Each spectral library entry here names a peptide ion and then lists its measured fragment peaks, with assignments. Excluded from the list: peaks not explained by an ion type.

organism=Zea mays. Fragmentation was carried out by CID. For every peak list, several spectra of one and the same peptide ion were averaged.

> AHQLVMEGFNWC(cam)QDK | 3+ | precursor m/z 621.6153
1183.468[12.8] y_9
1166.446[10.5] y_9-NH3
1127.518[14.0] b_10
1054.427[37.5] y_8
1037.401[11.8] y_8-NH3
1013.474[16.6] b_9
997.406[18.2] y_7
866.407[72.4] b_8
850.339[100.0] y_6
833.313[22.2] y_6-NH3
809.385[33.5] b_7
736.298[87.2] y_5
680.345[58.1] b_6
652.350[11.6] a_6
615.931[32.2] p-NH3^3
550.221[66.2] y_4
549.306[99.6] b_5
521.311[14.1] a_5
450.238[45.0] b_4
390.191[13.4] y_3
337.155[27.2] b_3
Probability correct: 99%